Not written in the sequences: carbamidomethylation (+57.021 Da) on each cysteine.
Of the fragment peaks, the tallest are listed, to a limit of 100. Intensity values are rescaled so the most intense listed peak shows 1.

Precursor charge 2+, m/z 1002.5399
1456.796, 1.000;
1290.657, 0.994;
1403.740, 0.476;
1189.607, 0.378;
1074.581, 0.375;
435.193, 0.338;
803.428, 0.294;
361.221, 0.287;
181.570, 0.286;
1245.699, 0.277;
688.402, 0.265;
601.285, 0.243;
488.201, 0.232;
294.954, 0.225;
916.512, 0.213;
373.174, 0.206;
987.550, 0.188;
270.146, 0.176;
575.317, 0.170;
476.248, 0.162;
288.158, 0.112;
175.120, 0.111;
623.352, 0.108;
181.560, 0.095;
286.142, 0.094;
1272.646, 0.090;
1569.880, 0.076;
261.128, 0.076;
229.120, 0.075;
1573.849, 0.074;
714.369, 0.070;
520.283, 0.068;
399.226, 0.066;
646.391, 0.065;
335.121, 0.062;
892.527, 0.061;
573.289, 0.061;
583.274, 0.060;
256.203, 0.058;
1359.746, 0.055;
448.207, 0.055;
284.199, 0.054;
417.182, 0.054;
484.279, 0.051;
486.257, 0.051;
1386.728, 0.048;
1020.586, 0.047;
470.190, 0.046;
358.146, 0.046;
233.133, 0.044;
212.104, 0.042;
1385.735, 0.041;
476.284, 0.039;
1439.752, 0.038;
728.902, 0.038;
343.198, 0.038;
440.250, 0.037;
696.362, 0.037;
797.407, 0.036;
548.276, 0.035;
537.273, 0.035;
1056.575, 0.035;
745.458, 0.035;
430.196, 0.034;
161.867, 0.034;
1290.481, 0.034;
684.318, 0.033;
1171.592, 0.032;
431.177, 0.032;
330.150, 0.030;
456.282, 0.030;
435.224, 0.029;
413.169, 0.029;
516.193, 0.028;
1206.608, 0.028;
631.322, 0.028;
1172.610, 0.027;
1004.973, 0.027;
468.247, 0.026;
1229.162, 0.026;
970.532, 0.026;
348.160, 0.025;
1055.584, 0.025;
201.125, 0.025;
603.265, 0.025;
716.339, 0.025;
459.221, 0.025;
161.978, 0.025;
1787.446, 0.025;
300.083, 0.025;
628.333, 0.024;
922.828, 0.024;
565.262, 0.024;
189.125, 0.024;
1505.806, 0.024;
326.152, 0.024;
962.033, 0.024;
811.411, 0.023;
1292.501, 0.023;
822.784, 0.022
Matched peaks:
y1+ +R	175.120
y4+ +STL	476.284
y5+ +K(+42.01)	646.391
y6+ +V	745.458
y7+ +F	892.527
y8+ +Q	1020.586
y10+ +PQ	1245.699
y10++	623.352
y11+ +N	1359.746
y12+ +P	1456.796
y12++	728.902
y13+ +I	1569.880
b3+ +SSL	288.158
b4+ +M(+15.99)	435.193
b5+ +I	548.276
b3-H2O+	270.146
b4-H2O+	417.182
b5-CH4SO+	484.279
a5+	520.283
prec-CH4SO++	970.532
SLM(+15.99)-H2O internal	330.150
SLM(+15.99) internal	348.160
Candidates: {"SSLM(+15.99)IPNPQQFVK(+42.01)STLR": "near certain"}
Modifications: oxidation on M4 and acetylation on K13; Formula: C88H146N24O27S; Bonds covered: 11 of 16; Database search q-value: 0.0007

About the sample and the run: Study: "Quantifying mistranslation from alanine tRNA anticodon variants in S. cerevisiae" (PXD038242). The sample originates from Saccharomyces cerevisiae. The study measures how much alanine is wrongly incorporated into yeast proteins when cells express one of 57 alanine tRNAs with altered anticodons. Each strain carries a single-copy plasmid with one tRNA variant under doxycycline induction, and the proteome is analysed by LC-MS/MS to detect substitutions of the codon-specified amino acid by alanine. Proteins were digested with trypsin. Setup: Orbitrap Eclipse, HCD.